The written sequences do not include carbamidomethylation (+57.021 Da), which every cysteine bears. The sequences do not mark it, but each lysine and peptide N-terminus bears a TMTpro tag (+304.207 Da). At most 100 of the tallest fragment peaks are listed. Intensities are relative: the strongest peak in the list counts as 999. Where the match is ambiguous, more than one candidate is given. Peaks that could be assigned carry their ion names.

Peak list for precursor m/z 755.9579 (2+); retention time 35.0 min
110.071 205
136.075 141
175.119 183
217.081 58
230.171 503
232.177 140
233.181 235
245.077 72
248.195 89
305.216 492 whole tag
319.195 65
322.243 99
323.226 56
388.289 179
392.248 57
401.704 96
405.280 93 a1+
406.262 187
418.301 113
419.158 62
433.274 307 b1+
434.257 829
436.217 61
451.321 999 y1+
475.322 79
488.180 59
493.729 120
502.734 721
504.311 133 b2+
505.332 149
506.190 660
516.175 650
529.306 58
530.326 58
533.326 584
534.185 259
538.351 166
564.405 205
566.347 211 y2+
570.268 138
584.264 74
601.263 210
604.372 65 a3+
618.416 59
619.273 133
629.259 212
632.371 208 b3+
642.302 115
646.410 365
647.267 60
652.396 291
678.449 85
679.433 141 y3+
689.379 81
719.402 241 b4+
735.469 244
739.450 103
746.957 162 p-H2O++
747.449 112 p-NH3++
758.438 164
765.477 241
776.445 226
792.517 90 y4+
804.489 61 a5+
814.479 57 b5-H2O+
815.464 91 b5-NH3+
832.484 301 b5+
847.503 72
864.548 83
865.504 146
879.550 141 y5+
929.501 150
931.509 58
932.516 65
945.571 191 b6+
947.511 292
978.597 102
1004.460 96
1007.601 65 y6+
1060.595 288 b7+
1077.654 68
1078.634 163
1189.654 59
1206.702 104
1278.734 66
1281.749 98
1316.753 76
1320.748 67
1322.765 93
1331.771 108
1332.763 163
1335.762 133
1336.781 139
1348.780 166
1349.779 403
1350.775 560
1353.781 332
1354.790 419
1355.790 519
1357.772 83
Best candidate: QAQSLIDK
Match probability: 0.99
Mods: only the fixed ones
Chemical formula: C54[13C]14H117N13[15N]4O20
Error: +0.0 ppm
Intensity explained: 23%
Species: Homo sapiens
Observed mass: 1509.901 Da
Specificity: one end was not made by the enzyme
Stretches of unproven order: none

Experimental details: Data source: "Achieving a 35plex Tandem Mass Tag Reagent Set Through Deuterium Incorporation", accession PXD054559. The sample derives from Homo sapiens. Sample conditions: material: cells. The enzyme used for digestion was trypsin. The fragments were produced by HCD.